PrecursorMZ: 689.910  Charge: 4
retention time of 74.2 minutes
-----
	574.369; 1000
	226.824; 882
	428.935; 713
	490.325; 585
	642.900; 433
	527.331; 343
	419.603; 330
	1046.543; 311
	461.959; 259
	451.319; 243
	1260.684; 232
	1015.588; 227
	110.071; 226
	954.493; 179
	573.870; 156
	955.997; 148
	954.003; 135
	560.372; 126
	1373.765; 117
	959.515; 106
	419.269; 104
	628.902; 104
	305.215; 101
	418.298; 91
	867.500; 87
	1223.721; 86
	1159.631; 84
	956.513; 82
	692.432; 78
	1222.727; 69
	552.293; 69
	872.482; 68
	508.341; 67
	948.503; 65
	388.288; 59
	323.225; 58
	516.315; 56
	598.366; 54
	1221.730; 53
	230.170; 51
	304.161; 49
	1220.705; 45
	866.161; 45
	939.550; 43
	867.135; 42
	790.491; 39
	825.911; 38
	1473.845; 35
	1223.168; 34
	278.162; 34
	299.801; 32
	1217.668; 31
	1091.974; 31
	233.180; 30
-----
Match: (tmtpro)-ELK(tmtpro)PAHVITISSNEILLDR
Assignment confidence: 98%
Could also be: none
Modified residues: a TMTpro tag on the N-terminus and a TMTpro tag on K3; Chemical formula: C111[13C]14H212N28[15N]4O36; Calculated monoisotopic mass: 2755.6093 Da; Intensity explained: 50%; Bond coverage: 10 of 18; Protein: Adventurous gliding motility protein S (aglS, Q6MPL2); Organism: Bdellovibrio bacteriovorus
Annotated peaks:
* 516.315 = y4
* 872.482 = y7
* 959.515 = y8
* 1046.543 = y9
* 1159.631 = y10
* 1260.684 = y11
* 1373.765 = y12
* 490.325 = b3^2+
* 574.369 = b5^2+
* 642.900 = b6^2+
* 428.935 = b6^3+
* 692.432 = b7^2+
* 461.959 = b7^3+
* 790.491 = b9-H2O^2+
* 110.071 = imm. H
* 305.215 = cleaved tag

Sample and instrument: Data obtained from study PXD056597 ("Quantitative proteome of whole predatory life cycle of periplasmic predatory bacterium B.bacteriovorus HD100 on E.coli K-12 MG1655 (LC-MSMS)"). The biological material was derived from Bdellovibrio bacteriovorus HD100. The peptides come from proteins digested with trypsin. Measurements were performed with Orbitrap Fusion Lumos as the instrument.